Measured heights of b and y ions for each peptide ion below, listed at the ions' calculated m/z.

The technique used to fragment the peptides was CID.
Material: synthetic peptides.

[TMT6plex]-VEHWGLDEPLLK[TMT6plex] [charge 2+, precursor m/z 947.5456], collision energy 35
BEGIN PEAKS
1066.552 <999> b7
699.497 <889> y4
828.539 <749> y5
1113.672 <579> y8
376.276 <460> y1
1195.594 <450> b8
1299.751 <380> y9
781.419 <360> b4
458.281 <340> b2
595.340 <330> b3
838.441 <220> b5
1436.810 <220> y10
1518.815 <220> b11
489.360 <190> y2
1056.650 <120> y7
1565.853 <110> y11
718.909 <100> y10(2+)
1405.731 <100> b10
329.239 <90> b1
646.827 <70> b9(2+)
759.911 <70> b11(2+)
783.430 <60> y11(2+)
602.444 <50> y3
703.369 <50> b10(2+)
951.525 <50> b6
533.780 <40> b7(2+)
598.301 <30> b8(2+)
650.379 <30> y9(2+)
1292.647 <20> b9
476.266 <10> b6(2+)
557.339 <10> y8(2+)
END PEAKS

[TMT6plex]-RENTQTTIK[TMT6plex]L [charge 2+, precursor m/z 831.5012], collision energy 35
BEGIN PEAKS
765.954 <999> b9(2+)
489.360 <300> y2
1173.642 <200> b8
804.539 <180> y5
1276.731 <170> y9
1147.688 <140> y8
386.271 <120> b1
703.492 <110> y4
602.444 <100> y3
629.357 <100> b3
515.314 <80> b2
730.405 <60> b4
1033.646 <60> y7
530.783 <50> b7(2+)
587.325 <50> b8(2+)
858.463 <50> b5
932.598 <50> y6
1060.558 <50> b7
959.511 <30> b6
517.326 <20> y7(2+)
429.735 <10> b5(2+)
466.803 <10> y6(2+)
638.869 <10> y9(2+)
END PEAKS

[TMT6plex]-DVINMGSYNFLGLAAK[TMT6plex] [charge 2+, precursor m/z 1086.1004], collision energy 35
BEGIN PEAKS
1369.768 <999> y11
671.393 <979> b4
1370.661 <919> b10
688.456 <869> y5
802.433 <749> b5
1614.851 <589> y13
557.350 <539> b3
518.350 <529> y3
1062.651 <529> y8
444.266 <509> b2
801.540 <509> y6
1500.808 <490> y12
1483.745 <450> b11
345.197 <430> b1
447.313 <430> y2
1223.593 <420> b9
948.608 <410> y7
859.455 <370> b6
1225.714 <360> y9
946.487 <350> b7
376.276 <310> y1
1312.746 <300> y10
1653.851 <280> b13
1727.935 <240> y14
1540.767 <220> b12
1724.888 <220> b14
631.434 <190> y4
1109.550 <180> b8
1795.925 <180> b15
1827.004 <120> y15
914.005 <20> y15(2+)
613.361 <10> y9(2+)
END PEAKS

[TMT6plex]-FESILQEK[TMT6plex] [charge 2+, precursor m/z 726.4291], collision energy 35
BEGIN PEAKS
376.276 <999> y1
946.577 <829> y6
506.281 <719> b2
746.461 <709> y4
1076.583 <649> b7
706.397 <579> b4
819.481 <579> b5
633.377 <569> y3
1075.620 <559> y7
377.239 <440> b1
947.540 <440> b6
505.318 <430> y2
593.313 <380> b3
859.545 <210> y5
473.792 <40> y6(2+)
430.276 <30> y5(2+)
END PEAKS